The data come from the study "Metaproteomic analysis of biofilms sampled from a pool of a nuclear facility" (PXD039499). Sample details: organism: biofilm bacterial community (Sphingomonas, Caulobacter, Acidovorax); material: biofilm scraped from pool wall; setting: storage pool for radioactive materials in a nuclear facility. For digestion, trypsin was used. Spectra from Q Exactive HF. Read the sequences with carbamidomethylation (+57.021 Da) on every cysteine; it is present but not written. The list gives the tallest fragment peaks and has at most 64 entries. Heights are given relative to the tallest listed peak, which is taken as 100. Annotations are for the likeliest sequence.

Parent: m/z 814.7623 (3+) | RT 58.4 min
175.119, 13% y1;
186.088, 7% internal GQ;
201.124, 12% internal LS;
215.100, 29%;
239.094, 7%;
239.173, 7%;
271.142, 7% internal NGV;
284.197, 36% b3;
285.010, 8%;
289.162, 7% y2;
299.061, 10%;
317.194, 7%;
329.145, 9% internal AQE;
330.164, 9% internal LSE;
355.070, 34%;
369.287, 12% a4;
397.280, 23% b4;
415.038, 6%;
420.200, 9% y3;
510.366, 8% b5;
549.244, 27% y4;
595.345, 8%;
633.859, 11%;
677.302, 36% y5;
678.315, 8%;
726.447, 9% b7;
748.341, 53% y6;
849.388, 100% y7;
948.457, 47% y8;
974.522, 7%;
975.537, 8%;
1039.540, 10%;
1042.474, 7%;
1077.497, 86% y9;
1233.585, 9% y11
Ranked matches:
- LGLLLSEIGQANGVEVTAQEMNR, firm
Elemental formula: C103H176N30O36S
Monoisotopic mass: 2441.2584 Da
Mass error: +2.7 ppm
Explained intensity: 76%
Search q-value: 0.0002
Observed mass: 2441.265 Da
Stretches of unproven order: L1-L3, S6-E7, I8-N12, G13-V14